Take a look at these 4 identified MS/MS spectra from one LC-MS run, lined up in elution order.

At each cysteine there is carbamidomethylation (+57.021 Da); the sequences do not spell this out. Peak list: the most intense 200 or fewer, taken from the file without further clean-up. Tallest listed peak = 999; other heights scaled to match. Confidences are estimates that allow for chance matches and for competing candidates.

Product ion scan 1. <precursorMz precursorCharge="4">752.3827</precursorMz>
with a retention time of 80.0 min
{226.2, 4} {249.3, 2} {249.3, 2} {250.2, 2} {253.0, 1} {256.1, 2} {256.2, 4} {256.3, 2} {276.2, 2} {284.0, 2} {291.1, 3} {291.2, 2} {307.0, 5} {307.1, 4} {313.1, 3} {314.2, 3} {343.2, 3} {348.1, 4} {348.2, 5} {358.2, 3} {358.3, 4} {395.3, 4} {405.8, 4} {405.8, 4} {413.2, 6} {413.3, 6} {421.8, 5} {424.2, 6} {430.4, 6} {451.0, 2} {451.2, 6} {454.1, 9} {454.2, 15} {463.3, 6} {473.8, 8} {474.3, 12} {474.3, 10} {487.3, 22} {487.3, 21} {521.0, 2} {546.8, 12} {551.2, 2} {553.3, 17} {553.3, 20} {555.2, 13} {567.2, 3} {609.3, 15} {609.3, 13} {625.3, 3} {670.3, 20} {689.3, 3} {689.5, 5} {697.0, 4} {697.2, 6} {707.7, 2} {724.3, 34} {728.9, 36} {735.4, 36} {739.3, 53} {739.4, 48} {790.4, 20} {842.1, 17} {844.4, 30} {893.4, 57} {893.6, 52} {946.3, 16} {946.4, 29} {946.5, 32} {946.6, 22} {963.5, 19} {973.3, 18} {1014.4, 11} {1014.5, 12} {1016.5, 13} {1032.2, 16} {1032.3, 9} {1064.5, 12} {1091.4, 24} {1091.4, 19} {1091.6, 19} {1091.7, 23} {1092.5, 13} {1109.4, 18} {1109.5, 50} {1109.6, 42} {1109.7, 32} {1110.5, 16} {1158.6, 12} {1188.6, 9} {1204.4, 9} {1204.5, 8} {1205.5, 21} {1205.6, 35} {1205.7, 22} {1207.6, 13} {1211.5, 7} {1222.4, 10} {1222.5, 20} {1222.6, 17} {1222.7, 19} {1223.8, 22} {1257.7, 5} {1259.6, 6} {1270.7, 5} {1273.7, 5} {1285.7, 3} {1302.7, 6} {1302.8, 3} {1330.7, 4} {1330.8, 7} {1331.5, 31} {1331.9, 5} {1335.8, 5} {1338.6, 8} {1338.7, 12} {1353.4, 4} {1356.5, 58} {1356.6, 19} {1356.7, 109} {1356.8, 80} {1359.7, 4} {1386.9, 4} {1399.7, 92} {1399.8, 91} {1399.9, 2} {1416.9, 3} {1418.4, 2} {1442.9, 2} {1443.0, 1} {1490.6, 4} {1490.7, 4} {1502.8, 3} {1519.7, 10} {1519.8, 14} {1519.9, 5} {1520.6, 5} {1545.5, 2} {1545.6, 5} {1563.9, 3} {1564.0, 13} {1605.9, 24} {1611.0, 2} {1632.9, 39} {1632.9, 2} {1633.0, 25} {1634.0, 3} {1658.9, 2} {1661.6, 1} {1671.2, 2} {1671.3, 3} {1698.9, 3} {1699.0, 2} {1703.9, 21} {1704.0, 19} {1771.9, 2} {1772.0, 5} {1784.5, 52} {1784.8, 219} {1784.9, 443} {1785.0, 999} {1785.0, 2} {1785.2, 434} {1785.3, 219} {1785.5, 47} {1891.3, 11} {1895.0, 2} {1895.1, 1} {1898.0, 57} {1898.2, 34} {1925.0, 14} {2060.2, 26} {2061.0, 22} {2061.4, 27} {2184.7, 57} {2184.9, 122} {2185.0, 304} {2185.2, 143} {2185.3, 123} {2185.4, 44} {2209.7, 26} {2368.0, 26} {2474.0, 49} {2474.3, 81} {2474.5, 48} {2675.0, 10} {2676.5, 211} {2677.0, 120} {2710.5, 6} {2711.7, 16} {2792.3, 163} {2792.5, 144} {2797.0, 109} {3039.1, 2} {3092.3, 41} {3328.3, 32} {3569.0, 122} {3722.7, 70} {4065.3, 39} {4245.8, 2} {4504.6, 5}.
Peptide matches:
- LTNGM(+15.99)EVNAYIPGEGHNLQEHSVVLIR	90%
Theoretical neutral mass: 3005.5029 Da; Intensity explained: 21%; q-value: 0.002
Identified fragments: 844.4 [y15++] | 946.5 [b9] | 1091.4 [b10-H2O] | 1109.5 [b10] | 1205.6 [b11-NH3] | 1785.0 [y16] | 1898.0 [y17] | 2474.3 [y22] | 2792.3 [y25]

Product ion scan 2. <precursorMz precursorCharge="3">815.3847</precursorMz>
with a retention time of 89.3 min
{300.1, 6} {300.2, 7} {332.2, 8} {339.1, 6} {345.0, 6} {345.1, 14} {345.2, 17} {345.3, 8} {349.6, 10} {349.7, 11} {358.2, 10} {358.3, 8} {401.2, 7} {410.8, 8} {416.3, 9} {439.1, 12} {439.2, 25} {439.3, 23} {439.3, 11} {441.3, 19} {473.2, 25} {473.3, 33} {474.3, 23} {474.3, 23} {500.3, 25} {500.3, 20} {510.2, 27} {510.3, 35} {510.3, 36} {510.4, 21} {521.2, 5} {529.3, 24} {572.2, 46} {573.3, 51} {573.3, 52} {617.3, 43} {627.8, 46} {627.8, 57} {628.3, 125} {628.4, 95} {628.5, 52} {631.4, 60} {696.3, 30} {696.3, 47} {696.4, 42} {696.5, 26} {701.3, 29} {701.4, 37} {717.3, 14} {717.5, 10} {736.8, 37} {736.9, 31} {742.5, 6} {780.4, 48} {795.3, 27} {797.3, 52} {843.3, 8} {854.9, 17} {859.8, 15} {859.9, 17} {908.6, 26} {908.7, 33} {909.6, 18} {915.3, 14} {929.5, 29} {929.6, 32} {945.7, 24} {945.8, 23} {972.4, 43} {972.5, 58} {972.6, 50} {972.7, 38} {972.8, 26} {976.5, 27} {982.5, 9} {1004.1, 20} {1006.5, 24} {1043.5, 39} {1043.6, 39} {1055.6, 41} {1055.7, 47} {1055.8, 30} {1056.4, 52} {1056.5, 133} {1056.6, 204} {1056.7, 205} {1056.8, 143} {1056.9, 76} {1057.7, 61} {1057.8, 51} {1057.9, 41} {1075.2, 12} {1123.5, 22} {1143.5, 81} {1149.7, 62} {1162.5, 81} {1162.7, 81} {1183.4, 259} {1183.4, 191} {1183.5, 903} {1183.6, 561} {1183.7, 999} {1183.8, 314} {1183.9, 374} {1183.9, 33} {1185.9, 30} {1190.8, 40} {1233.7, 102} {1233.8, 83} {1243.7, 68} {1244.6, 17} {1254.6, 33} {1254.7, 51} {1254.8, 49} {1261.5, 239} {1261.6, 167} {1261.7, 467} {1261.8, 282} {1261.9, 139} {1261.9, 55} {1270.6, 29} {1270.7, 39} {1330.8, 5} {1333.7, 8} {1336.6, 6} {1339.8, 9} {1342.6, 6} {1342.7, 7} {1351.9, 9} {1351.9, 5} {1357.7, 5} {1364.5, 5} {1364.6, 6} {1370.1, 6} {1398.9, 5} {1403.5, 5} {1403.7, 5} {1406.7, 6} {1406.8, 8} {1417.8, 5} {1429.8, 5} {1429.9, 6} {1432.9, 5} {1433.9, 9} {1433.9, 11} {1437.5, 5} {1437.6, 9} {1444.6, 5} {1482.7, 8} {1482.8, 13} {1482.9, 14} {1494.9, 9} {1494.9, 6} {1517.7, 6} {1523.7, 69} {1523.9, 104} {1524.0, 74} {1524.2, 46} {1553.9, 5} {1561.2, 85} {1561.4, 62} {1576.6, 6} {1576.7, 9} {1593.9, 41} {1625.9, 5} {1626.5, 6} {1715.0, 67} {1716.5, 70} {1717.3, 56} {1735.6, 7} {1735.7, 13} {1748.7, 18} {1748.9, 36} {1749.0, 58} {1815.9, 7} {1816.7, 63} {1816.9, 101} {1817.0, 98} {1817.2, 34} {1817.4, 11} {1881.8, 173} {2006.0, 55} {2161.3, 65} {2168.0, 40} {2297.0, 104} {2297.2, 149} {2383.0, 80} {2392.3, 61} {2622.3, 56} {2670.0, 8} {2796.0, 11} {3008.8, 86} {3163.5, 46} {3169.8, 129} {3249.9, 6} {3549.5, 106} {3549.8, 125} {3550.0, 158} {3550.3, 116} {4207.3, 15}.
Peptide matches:
- KDITAVGDEGGFAPNFEWAYEK	90%
Theoretical neutral mass: 2443.1332 Da; Intensity explained: 22%; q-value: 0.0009
Identified fragments: 439.2 [y3] | 510.3 [y4] | 529.3 [b5] | 627.8 [y10++] | 628.3 [b6] | 631.4 [b13++] | 696.3 [y5] | 701.4 [y11++] | 736.8 [b15++] | 929.6 [b9] | 972.5 [y7] | 1043.6 [b11] | 1162.7 [a12] | 1183.7 [y9] | 1190.8 [b12] | 1233.7 [a13] | 1243.7 [b13-H2O] | 1244.6 [b13-H2O iso1] | 1254.7 [y10] | 1261.7 [b13] | 1749.0 [b17] | 1816.9 [y16] | 2006.0 [b19]

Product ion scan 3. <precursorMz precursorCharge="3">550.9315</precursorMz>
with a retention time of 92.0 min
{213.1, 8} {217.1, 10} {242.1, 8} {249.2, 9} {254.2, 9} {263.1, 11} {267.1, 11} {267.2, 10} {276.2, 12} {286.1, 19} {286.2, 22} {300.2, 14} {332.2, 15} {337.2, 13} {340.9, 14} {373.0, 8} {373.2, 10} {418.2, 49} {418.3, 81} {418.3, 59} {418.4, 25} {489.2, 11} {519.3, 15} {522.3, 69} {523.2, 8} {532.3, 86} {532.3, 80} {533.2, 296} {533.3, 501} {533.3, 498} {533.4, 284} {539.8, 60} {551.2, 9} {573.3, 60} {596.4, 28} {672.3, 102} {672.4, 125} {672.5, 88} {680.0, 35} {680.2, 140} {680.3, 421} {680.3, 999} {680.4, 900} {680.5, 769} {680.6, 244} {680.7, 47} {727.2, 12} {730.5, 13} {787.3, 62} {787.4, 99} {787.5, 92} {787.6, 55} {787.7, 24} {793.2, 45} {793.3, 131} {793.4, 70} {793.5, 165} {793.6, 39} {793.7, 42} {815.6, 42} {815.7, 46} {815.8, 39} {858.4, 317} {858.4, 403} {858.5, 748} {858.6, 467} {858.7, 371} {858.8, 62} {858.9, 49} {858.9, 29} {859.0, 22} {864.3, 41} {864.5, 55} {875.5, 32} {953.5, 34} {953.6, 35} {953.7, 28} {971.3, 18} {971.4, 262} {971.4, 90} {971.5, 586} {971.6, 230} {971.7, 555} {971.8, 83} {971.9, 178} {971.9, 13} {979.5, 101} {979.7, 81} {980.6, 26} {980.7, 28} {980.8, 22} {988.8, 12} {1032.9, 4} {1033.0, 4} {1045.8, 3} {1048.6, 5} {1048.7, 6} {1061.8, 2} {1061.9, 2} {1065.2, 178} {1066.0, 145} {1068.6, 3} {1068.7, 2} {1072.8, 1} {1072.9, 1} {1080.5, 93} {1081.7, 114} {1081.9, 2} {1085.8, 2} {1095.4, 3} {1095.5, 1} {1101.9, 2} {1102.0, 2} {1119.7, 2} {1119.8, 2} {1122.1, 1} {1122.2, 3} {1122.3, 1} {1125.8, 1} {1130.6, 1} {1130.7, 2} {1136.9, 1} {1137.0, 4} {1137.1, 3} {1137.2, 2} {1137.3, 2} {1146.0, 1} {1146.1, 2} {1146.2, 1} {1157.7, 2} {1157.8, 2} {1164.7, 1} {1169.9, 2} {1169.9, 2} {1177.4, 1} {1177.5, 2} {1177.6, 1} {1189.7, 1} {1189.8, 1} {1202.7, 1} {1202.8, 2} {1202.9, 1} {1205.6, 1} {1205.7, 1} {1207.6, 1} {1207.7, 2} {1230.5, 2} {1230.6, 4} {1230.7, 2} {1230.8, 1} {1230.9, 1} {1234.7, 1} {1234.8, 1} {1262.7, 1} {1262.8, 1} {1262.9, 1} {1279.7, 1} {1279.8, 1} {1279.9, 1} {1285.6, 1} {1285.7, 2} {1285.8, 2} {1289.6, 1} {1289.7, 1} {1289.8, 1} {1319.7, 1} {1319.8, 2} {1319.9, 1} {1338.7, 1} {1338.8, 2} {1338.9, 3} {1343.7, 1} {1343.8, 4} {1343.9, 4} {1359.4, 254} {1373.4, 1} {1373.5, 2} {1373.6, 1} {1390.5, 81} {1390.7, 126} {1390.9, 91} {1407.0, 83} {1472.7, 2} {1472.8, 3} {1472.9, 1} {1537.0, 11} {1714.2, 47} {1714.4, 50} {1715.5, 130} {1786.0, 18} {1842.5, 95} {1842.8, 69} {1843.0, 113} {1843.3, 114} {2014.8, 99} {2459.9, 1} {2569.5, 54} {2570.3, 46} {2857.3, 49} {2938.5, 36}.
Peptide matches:
- MLQEAVDALFDNER	90%
Theoretical neutral mass: 1649.7719 Da; Intensity explained: 26%; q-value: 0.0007
Identified fragments: 286.2 [y2-H2O] | 418.3 [y3] | 533.3 [y4] | 539.8 [y9++] | 573.3 [b5] | 672.4 [b6] | 680.3 [y5] | 787.4 [b7] | 793.5 [y6] | 858.5 [b8] | 864.5 [y7] | 953.6 [b9-H2O] | 971.5 [b9] | 979.5 [y8] | 1407.0 [y12]

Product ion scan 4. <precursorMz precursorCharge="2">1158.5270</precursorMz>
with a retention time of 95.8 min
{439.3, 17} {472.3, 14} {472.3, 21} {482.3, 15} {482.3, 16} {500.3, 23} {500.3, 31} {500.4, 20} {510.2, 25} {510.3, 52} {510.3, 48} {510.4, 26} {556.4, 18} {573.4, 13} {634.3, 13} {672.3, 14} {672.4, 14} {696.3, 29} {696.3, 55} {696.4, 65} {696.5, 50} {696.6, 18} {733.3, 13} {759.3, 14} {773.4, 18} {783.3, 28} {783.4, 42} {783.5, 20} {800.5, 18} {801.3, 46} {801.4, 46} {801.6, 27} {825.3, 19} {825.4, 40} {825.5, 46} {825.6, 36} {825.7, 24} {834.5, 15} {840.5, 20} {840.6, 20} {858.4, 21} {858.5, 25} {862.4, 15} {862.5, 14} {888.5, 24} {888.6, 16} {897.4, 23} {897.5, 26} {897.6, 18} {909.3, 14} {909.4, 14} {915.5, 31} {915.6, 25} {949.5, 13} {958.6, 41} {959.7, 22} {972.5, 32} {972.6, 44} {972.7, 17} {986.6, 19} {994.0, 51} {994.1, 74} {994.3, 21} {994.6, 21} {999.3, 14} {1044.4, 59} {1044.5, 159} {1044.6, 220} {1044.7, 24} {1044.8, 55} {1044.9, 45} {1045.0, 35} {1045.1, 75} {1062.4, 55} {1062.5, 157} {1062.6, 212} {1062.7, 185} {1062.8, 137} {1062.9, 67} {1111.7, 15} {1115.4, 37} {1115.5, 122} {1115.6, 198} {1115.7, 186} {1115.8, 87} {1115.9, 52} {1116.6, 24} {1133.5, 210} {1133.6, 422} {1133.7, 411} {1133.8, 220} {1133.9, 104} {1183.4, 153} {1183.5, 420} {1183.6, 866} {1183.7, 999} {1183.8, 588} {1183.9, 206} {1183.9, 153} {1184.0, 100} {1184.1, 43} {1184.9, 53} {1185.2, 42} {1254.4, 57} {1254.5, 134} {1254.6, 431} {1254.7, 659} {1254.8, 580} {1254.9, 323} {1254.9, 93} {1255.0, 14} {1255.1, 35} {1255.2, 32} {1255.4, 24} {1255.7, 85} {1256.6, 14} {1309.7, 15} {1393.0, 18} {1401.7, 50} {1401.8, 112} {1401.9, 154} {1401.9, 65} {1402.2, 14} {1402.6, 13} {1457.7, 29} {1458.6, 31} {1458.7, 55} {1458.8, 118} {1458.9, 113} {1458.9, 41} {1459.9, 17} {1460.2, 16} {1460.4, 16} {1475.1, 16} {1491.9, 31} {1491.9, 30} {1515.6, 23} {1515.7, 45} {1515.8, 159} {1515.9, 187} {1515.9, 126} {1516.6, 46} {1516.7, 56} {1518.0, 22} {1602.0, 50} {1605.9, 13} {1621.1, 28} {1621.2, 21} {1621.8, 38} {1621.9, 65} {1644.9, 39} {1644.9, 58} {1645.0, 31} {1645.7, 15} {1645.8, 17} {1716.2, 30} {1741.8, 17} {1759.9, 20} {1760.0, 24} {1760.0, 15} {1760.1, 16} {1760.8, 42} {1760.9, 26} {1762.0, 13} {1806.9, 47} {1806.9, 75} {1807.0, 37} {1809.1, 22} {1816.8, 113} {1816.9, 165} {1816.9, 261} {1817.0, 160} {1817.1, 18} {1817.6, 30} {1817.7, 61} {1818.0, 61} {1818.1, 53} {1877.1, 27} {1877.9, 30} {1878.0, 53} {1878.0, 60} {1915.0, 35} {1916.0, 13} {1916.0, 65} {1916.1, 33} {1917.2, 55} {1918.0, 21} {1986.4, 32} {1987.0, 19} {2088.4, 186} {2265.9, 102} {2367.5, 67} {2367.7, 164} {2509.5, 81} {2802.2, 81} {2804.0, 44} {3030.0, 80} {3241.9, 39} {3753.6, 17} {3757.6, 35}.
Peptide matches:
- DITAVGDEGGFAPNFEWAYEK	90%
Theoretical neutral mass: 2315.0382 Da; Intensity explained: 28%; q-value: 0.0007
Identified fragments: 472.3 [a5] | 500.3 [b5] | 510.3 [y4] | 696.4 [y5] | 783.4 [b8-H2O] | 801.3 [b8] | 825.5 [y6] | 858.5 [b9] | 897.5 [b10-H2O] | 915.5 [b10] | 958.6 [y17++] | 972.6 [y7] | 994.1 [y18++] | 1044.5 [b11-H2O or y19++] | 1062.6 [b11] | 1115.6 [b12-H2O] | 1133.6 [b12] | 1183.7 [y9] | 1254.7 [y10] | 1401.9 [y11] | 1458.8 [y12] | 1491.9 [b15] | 1515.9 [y13] | 1644.9 [y14] | 1760.0 [y15] | 1806.9 [b17] | 1816.9 [y16] | 1878.0 [b18] | 1916.0 [y17] | 2088.4 [y19]

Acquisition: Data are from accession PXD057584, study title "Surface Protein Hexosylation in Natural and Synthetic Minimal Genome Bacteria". Species listed for the study: Mycoplasmoides genitalium G37 and Mycoplasma mycoides subsp. capri str. GM12. Conditions of this sample: strain: JCVI-Syn3A; material: membrane-enriched cell fraction; genotype: synthetic minimal genome; medium: SP4 medium with 3 mg/mL maltose; time: stationary phase; extract: trypsin/Lys-C digest, C18 cleanup. Digestion protease: trypsin. The data come from LTQ Orbitrap Velos Pro. Low-resolution MS/MS; allow 0.5 m/z on fragment masses.